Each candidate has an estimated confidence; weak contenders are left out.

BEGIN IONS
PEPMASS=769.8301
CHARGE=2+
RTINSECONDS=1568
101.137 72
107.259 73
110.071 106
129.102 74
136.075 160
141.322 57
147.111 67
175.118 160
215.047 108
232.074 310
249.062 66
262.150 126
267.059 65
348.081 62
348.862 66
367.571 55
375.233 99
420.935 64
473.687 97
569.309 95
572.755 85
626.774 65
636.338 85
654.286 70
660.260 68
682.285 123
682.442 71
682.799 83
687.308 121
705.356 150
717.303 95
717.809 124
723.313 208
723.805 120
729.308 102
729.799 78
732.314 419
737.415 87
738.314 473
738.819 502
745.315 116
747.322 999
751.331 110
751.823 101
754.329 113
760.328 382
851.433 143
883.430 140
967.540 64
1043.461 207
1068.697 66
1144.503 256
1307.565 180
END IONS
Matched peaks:
  110.071 imm. H
  136.075 imm. Y
  175.118 y1
  232.074 b2
  262.150 y2
  375.233 y3
  569.309 y5
  572.755 y10++
  654.286 y11++
  883.430 y8
  1043.461 y9
  1144.503 y10
  1307.565 y11
Matches:
1. AC[Carbamidomethyl]YTC[Carbamidomethyl]GQEGHISR (confidence 99%)
Modified residues: carbamidomethylation on C2 and carbamidomethylation on C5
Formula: C61H95N21O22S2
Calculated mass: 1537.6402 Da
Precursor neutral mass: 1537.646 Da
Order not shown by the fragments: A1-C2, G6-E8, G9-H10

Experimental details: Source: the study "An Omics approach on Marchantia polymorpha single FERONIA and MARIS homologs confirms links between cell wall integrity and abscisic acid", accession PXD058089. Organism: Marchantia polymorpha. Recorded for this sample: run type: fraction series; material: thallus with rhizoids; pooled conditions: Tak-1, Tak-2, Mpfer-1, Mpmri-1; extract: strong cation exchange fractionation; fraction: SCX fraction 8. The peptides result from digestion with trypsin. Instrument used: Q Exactive Plus. Fragmentation used: HCD.